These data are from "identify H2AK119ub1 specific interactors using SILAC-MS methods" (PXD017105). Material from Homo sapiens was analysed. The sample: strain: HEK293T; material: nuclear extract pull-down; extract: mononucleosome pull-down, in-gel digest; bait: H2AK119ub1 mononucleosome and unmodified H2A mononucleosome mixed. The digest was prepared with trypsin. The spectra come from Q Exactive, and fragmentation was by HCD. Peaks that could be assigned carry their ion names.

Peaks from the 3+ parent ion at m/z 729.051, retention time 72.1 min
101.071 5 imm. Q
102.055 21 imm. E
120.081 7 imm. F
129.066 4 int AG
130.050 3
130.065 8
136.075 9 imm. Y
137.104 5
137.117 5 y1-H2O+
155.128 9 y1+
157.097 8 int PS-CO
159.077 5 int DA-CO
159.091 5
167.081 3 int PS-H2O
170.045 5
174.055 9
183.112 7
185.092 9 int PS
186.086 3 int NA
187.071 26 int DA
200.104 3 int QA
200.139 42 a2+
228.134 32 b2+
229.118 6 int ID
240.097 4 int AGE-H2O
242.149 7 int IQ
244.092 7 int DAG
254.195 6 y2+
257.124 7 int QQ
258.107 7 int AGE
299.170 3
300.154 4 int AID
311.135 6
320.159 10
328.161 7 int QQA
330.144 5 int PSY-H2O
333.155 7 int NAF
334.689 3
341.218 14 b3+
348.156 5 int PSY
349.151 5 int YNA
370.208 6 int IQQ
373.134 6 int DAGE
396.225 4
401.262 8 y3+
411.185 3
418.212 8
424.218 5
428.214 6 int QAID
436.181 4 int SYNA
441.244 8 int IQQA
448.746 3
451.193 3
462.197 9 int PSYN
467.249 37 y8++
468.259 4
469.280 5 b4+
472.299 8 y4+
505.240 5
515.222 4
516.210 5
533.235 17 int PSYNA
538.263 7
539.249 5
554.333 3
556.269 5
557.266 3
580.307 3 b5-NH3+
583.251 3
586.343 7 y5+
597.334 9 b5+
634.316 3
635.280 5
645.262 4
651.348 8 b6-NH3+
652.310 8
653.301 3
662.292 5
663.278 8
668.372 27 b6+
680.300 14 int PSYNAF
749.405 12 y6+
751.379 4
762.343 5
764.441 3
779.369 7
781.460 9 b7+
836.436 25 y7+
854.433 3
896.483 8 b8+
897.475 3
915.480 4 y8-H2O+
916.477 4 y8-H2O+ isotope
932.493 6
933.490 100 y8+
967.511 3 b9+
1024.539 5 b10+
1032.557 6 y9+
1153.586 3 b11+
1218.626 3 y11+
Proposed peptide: NIIQQAIDAGEVPSYNAFVK(+8.01) [secure]
PTMs: a heavy SILAC label on K20 | Molecular formula: C92[13C]6H153N23[15N]2O31 | Theoretical neutral mass: 2184.1306 Da | Bonds covered: 18 of 19 | Organism: Homo sapiens